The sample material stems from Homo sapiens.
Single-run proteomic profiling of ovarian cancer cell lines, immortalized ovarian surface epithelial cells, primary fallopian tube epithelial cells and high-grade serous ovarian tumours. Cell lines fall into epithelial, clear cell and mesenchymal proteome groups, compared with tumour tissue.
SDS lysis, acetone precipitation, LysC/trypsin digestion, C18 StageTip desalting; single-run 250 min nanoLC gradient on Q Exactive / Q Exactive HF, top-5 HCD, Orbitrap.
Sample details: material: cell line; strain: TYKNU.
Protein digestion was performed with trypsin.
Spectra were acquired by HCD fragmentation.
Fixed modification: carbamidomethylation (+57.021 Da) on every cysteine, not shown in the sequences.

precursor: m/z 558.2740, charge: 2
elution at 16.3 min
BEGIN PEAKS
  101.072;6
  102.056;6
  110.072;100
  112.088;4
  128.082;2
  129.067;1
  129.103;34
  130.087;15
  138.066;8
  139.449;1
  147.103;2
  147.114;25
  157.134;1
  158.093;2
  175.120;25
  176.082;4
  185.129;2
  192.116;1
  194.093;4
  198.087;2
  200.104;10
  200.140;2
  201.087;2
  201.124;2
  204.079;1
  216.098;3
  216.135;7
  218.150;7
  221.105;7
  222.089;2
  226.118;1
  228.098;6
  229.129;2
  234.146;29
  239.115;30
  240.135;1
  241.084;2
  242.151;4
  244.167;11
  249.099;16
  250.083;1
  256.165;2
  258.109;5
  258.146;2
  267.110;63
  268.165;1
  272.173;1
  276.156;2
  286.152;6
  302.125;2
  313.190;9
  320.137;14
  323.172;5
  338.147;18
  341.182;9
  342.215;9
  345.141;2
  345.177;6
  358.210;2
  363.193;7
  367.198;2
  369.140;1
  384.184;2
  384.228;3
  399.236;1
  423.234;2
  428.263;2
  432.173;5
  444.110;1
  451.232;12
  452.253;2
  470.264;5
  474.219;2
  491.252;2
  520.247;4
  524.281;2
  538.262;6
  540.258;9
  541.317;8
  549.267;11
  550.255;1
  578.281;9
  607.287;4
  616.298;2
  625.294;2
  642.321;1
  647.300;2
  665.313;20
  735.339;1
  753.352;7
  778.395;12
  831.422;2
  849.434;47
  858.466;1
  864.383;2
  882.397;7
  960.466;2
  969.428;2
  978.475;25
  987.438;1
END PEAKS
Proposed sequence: HEAISSQESK (99%)
Mods: none
Formula: C45H74N14O19
Monoisotopic mass: 1114.5255 Da
Precursor neutral mass: 1114.533 Da
Fragment assignments: 147.114: y1; 234.146: y2; 363.193: y3; 491.252: y4; 578.281: y5; 665.313: y6; 778.395: y7; 849.434: y8; 978.475: y9; 267.110: b2; 338.147: b3; 451.232: b4; 538.262: b5; 625.294: b6; 753.352: b7; 882.397: b8; 969.428: b9; 129.103: y1-H2O; 130.087: y1-NH3; 216.135: y2-H2O; 345.177: y3-H2O; 474.219: y4-NH3; 647.300: y6-H2O; 831.422: y8-H2O; 960.466: y9-H2O; 249.099: b2-H2O; 320.137: b3-H2O; 520.247: b5-H2O; 607.287: b6-H2O; 735.339: b7-H2O; 864.383: b8-H2O; 239.115: a2; 423.234: a4; 549.267: precursor-H2O^2; 157.134: internal-AI-CO; 185.129: internal-AI; 198.087: internal-SQ-H2O; 201.087: internal-EA; 201.124: internal-IS; 216.098: internal-SQ; 258.109: internal-QE; 345.141: internal-SQE; 432.173: internal-SSQE; 101.072: imm. Q; 102.056: imm. E; 110.072: imm. H